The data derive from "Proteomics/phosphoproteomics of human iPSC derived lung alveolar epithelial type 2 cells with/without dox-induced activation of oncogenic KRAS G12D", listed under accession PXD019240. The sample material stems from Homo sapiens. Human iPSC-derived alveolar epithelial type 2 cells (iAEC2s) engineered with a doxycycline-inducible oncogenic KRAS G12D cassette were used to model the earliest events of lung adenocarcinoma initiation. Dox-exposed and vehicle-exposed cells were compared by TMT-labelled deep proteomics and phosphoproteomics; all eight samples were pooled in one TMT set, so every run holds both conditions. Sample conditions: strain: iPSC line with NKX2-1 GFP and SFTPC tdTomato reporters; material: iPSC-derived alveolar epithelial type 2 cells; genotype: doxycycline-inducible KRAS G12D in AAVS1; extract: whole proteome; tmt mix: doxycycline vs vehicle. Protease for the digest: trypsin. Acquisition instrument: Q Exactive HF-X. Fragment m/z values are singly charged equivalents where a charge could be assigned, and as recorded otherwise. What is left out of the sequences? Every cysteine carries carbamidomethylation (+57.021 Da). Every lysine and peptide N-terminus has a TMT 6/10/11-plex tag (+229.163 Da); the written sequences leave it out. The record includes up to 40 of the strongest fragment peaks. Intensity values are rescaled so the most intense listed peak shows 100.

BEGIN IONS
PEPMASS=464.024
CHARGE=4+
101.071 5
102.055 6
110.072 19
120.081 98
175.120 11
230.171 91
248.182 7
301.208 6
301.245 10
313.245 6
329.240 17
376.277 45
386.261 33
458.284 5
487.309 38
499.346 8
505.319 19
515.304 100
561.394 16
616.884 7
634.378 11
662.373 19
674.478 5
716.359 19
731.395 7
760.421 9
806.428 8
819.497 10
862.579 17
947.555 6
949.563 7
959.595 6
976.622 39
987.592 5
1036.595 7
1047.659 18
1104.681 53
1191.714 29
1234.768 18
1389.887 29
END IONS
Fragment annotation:
376.277  y1 +K
505.319  y2 +E
862.579  y3 +K
976.622  y4 +N
1047.659  y5 +A
1104.681  y6 +G
1191.714  y7 +S
329.240  b1 +V
386.261  b2 +G
515.304  b3 +E
662.373  b4 +F
806.428  b6 +SG
959.595  y4-NH3
731.395  b5-H2O
301.245  a1
487.309  a3
634.378  a4
102.055  imm E
120.081  imm F
230.171  whole tag
What it could be:
1. VGEFSGANKEK 0.99
Modifications: only the fixed ones
Molecular formula: C74[13C]12H140N17[15N]3O24
Calculated monoisotopic mass: 1852.0663 Da
Bond coverage: 10 of 10
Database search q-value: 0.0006
From protein: Thioredoxin (TXN, P10599)
Protein positions: 86-96
Taxon: Homo sapiens